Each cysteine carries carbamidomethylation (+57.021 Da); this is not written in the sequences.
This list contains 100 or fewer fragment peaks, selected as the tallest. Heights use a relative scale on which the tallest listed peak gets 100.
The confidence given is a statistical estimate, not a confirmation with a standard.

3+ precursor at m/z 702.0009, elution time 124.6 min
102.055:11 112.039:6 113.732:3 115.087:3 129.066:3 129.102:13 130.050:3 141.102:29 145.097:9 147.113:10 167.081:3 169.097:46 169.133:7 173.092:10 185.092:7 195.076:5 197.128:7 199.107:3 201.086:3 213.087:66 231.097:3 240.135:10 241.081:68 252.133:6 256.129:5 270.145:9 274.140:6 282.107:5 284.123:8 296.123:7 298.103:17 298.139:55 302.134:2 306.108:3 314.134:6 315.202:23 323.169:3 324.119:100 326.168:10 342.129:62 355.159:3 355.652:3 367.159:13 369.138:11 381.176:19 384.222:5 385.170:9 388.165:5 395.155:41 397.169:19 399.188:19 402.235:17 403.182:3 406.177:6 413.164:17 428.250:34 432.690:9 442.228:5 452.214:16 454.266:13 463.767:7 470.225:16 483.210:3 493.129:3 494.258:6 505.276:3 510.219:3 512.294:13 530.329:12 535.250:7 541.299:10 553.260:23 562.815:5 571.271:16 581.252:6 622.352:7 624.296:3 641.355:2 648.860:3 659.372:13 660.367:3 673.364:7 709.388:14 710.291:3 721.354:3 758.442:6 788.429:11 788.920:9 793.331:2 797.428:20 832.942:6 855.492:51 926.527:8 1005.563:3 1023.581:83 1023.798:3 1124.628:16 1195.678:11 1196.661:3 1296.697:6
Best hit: (ac)-S(ph)ETAPAETATPAPVEKSPAK
Conf.: 80%
Could also be: (ac)-SET(ph)APAETATPAPVEKSPAK (prob. 20%)
Source protein: Histone H1.5 (H1-5, P16401)
Location: 2-21
Ion assignments for the leading candidate: {"147.113": "y1", "315.202": "y3", "402.235": "y4", "530.329": "y5", "659.372": "y6", "758.442": "y7", "855.492": "y8", "428.250": "y8^2", "926.527": "y9", "463.767": "y9^2", "1023.581": "y10", "512.294": "y10^2", "1124.628": "y11", "562.815": "y11^2", "1195.678": "y12", "1296.697": "y13", "648.860": "y13^2", "797.428": "y16^2", "832.942": "y17^2", "129.102": "y1-H2O", "384.222": "y4-H2O", "641.355": "y6-H2O", "1005.563": "y10-H2O", "788.429": "y16-H2O^2", "788.920": "y16-NH3^2", "241.081": "b2-H3PO4", "342.129": "b3-H3PO4", "413.164": "b4-H3PO4", "493.129": "b4-H2O", "510.219": "b5-H3PO4", "581.252": "b6-H3PO4", "710.291": "b7-H3PO4", "240.135": "int. APA", "252.133": "int. TAP-H2O", "256.129": "int. SPA", "270.145": "int. TAP", "274.140": "int. TAT", "284.123": "int. ETA-H2O", "298.139": "int. PAE", "302.134": "int. ETA", "326.168": "int. PVE", "399.188": "int. ETAP", "403.182": "int. ETAT", "442.228": "int. EKSP", "454.266": "int. PVEK", "470.225": "int. PAETA", "494.258": "int. PAPVE", "541.299": "int. PVEKS", "571.271": "int. PAETAT", "622.352": "int. PAPVEK", "102.055": "Imm-E"}

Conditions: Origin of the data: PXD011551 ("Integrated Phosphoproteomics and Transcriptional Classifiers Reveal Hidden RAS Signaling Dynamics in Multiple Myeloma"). Sample origin: Homo sapiens. The sample: health: multiple myeloma; strain: AMO-1; extract: phosphopeptide enrichment (Fe3+-IMAC). Peptides were generated by digestion with trypsin. Measured on Q Exactive Plus (HCD).